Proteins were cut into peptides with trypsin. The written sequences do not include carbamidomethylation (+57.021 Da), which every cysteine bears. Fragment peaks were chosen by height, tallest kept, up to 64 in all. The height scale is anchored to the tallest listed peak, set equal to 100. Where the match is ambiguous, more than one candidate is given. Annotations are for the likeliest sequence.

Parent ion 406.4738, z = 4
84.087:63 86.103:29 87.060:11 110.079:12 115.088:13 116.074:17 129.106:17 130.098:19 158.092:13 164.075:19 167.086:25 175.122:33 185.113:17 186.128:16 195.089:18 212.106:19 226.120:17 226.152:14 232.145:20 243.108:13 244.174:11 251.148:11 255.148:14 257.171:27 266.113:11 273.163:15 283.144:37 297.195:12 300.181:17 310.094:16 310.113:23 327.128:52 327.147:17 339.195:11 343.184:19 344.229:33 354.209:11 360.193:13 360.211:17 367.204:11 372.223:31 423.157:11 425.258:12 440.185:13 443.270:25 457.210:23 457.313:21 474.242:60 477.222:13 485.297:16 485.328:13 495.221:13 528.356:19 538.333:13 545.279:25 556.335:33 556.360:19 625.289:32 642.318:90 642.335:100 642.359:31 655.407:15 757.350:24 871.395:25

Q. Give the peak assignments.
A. 158.092 = y1-NH3, 175.122 = y1, 232.145 = y2, 255.148 = b3-H2O, 327.128 = internal PND, 344.229 = a4, 354.209 = b4-H2O, 360.193 = y3, 372.223 = b4, 457.210 = y4-NH3, 474.242 = y4, 495.221 = internal PNDPA, 538.333 = b6-H2O, 545.279 = y5, 556.335 = b6, 642.335 = y6, 655.407 = b7, 757.350 = y7, 871.395 = y8

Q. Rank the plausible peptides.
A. KGSVIAVPNDPANQGR (99%)

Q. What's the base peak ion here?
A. The m/z 642.335 peak is y6, meaning the last 6 residues (PANQGR), charge 1+.

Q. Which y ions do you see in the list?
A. y1, y2, y3, y4, y5, y6, y7 and y8.

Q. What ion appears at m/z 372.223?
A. It is b4 at m/z 372.223: the first 4 residues (KGSV), charge 1+.

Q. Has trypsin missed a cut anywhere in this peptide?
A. It contains 1, located after K1.